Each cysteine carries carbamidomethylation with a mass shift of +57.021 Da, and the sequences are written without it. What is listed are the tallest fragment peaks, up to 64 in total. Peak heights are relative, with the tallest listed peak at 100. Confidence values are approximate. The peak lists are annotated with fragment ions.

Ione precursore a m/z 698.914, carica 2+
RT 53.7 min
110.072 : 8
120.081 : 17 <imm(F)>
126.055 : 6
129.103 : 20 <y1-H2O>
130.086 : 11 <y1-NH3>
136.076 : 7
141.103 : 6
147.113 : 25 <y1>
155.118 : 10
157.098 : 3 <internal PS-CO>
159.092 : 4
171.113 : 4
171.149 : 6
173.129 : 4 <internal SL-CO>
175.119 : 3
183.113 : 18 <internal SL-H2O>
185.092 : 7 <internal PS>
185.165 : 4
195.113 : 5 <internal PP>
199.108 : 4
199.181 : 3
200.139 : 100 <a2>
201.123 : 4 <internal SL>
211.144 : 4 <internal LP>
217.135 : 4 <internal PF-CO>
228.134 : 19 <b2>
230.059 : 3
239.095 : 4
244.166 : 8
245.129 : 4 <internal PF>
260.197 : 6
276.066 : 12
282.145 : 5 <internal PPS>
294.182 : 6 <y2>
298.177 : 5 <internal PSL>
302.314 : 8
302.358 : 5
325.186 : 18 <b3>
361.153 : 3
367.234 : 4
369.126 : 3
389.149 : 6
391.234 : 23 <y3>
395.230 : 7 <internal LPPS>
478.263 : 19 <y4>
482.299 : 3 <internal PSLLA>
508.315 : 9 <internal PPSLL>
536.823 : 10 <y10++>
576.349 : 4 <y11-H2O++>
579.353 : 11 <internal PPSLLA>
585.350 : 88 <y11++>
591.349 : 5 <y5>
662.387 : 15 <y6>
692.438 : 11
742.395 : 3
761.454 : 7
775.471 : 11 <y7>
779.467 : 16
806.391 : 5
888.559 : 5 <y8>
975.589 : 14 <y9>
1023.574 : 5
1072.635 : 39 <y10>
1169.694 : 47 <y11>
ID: NLPPSLLAISPFK
ID confidence: 0.99
Next best: none close
Modifications: none | Chemical formula: C67H109N15O17 | Calculated monoisotopic mass: 1395.8126 Da | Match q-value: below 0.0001 | Measured neutral mass: 1395.813 Da | Order not shown by the fragments: N1-L2

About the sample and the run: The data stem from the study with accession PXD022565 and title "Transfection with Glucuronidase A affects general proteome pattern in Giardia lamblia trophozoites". In terms of species, the sample is from Giardia duodenalis assemblage B. Conditions of this sample: strain: WBC6; material: trophozoites; genotype: wild type (untransfected); medium: modified TYI-S-33. The protease here was trypsin. These are HCD spectra acquired on Q Exactive HF.